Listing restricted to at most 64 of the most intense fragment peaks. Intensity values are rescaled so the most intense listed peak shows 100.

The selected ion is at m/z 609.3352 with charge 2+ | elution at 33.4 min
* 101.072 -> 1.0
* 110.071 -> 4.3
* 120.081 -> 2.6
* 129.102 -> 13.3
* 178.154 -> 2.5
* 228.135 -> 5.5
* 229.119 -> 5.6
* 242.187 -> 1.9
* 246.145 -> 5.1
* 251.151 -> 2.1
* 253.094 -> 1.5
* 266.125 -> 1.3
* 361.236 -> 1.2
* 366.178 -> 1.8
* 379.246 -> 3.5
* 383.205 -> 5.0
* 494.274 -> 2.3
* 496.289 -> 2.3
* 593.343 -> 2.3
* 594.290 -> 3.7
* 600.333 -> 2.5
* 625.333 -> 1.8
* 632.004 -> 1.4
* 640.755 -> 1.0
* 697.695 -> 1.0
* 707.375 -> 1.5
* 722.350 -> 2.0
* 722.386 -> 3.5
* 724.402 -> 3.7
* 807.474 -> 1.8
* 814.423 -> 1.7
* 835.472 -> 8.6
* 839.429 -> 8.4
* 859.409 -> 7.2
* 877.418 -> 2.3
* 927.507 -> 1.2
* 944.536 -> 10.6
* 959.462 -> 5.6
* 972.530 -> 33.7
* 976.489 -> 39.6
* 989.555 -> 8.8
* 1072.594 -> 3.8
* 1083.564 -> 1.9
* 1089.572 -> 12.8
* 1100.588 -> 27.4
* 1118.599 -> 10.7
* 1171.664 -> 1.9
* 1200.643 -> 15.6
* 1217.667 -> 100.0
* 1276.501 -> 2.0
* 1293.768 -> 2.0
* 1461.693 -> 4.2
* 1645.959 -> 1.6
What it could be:
* KLHDVELHQV (99%)
Modifications: none
Molecular formula: C54H88N16O16
Calculated mass: 1216.6564 Da
Error: -0.5 ppm
Protein's organism: Homo sapiens
Neutral mass: 1216.656 Da
Residues the ladder does not order: none
Assignments: immonium Q (101.07) | immonium H (110.07) | y2-H2O (228.14) | y2-NH3 (229.12) | b2 (242.19) | y2 (246.15) | int(LH) (251.15) | int(HD) (253.09) | int(HQ) (266.13) | b3-H2O (361.24) | y3-NH3 (366.18) | b3 (379.25) | y3 (383.21) | b4 (494.27) | y4 (496.29) | b5 (593.34) | precursor-H2O^2+ (600.33) | y5 (625.33) | y6-NH3 (707.38) | b6 (722.39) | y6 (724.40) | a7 (807.47) | b7 (835.47) | y7 (839.43) | a8 (944.54) | y8-NH3 (959.46) | b8 (972.53) | y8 (976.49) | a9 (1072.59) | b9-NH3 (1083.56) | y9 (1089.57) | b9 (1100.59) | precursor (1217.67)

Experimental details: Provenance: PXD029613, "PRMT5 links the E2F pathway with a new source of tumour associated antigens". Sample organism: Homo sapiens. Recorded for this sample: strain: HCT116; material: colon cancer cells. These peptides were analyzed without prior protease digestion. The instrument in this experiment was Orbitrap Fusion Lumos.